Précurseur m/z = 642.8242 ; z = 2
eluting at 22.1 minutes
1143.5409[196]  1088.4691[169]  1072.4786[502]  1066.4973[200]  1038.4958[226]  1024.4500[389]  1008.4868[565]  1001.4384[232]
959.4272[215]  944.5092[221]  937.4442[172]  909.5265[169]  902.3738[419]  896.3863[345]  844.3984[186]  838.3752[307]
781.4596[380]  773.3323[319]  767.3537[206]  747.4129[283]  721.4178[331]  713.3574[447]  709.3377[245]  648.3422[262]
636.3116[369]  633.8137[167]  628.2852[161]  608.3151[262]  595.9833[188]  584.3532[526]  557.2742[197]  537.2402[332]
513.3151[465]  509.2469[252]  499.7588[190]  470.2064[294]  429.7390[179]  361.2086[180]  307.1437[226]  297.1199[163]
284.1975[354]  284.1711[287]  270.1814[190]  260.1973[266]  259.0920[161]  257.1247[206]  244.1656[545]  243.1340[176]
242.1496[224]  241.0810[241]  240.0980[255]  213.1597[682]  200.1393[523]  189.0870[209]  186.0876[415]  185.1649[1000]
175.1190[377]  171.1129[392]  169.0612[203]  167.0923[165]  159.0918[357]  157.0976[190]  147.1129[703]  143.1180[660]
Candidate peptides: {"LVAVEGM(+15.99)VYC(+57.02)K": "99%"}
Modifications: oxidation on M7 and carbamidomethylation on C10 | Monoisotopic mass: 1283.6254 Da | Precursor mass error: +6.6 ppm | Neutral mass: 1283.634 Da
Peak assignments: 147.1129 [y1], 185.1649 [a2], 213.1597 [b2], 270.1814 [int(VAV)], 284.1975 [b3], 307.1437 [y2], 470.2064 [y3], 633.8137 [precursor-H2O 2+], 709.3377 [y6-CH4SO], 773.3323 [y6], 838.3752 [y7-CH4SO], 902.3738 [y7], 937.4442 [y8-CH4SO], 1001.4384 [y8], 1008.4868 [y9-CH4SO], 1072.4786 [y9]

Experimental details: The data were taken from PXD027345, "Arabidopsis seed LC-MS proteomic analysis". Sample: Arabidopsis thaliana. The sample: strain: Columbia-0; material: germinating seeds; genotype: wild type; extract: total protein, chloroform/methanol precipitation, tryptic digest. Protease: trypsin. Precursors were fragmented using HCD; instrument: Q Exactive HF.